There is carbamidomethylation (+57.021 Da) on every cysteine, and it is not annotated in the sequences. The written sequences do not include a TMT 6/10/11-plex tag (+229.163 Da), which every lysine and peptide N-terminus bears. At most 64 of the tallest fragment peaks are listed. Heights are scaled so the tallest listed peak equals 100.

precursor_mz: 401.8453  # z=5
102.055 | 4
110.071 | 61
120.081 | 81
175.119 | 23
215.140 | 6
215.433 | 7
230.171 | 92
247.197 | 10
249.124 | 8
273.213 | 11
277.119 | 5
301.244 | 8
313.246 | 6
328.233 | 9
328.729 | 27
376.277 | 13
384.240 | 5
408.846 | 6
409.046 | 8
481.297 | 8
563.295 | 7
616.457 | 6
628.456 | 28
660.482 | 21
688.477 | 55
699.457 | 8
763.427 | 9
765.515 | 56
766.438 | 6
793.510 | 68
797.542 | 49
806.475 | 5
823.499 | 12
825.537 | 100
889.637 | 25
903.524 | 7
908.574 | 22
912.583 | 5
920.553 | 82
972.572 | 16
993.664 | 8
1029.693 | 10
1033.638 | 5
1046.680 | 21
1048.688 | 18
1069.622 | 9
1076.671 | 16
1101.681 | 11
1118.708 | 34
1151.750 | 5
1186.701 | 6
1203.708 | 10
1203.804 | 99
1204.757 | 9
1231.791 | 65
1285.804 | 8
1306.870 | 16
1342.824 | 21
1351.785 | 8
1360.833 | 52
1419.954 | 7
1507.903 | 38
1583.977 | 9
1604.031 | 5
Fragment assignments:
376.277	y(1)
823.499	y(5)
920.553	y(6)
1033.638	y(7)
688.477	b(2)
825.537	b(3)
972.572	b(4)
806.475	y(5)-NH3
903.524	y(6)-NH3
908.574	b(4)-CH4SO
1118.708	b(6)-CH4SO
660.482	a(2)
797.542	a(3)
110.071	imm H
120.081	imm F
230.171	cleaved tag
Candidate sequences:
1. TKHM(+15.99)LPSGFRK | near certain
Elemental formula: C82[13C]12H156N21[15N]3O21S
Calculated monoisotopic mass: 2004.1911 Da
Mass error: -0.5 ppm
Matched intensity: 44%
Order not shown by the fragments: T1-K2, S7-R10

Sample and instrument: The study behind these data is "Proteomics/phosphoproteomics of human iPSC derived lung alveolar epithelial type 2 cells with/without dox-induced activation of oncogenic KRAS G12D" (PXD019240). The sample was sourced from Homo sapiens. Sample conditions: strain: iPSC line with NKX2-1 GFP and SFTPC tdTomato reporters; material: iPSC-derived alveolar epithelial type 2 cells; genotype: doxycycline-inducible KRAS G12D in AAVS1; extract: whole proteome; tmt mix: doxycycline vs vehicle. The proteins were cleaved with trypsin. Instrument: Q Exactive HF-X. The peak lists were processed by MaxQuant, which moves fragments of known charge to their 1+ m/z.